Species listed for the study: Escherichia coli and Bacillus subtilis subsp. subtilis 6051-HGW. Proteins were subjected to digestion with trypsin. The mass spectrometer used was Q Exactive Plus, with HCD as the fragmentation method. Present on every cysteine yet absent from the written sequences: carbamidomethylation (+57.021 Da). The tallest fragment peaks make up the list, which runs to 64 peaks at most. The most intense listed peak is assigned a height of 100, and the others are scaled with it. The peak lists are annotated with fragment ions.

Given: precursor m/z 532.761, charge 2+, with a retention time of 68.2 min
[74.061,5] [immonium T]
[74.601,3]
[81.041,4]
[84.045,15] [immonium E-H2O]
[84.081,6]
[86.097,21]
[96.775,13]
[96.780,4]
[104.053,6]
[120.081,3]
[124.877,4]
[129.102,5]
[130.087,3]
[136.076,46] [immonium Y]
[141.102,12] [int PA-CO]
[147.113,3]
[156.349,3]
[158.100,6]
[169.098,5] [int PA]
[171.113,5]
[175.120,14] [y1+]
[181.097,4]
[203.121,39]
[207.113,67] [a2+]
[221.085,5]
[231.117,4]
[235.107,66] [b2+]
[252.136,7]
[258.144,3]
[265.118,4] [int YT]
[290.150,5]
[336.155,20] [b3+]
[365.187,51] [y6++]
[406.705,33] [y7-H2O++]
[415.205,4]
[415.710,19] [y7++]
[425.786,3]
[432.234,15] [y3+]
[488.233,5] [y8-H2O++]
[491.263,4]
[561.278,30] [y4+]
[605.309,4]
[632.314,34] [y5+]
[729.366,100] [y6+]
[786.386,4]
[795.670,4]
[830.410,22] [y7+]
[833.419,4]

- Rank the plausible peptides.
  AYTPAEWAR
Reliability: 0.99

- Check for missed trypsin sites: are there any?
  There are none.

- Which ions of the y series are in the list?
  y1, y3, y4, y5, y6 and y7.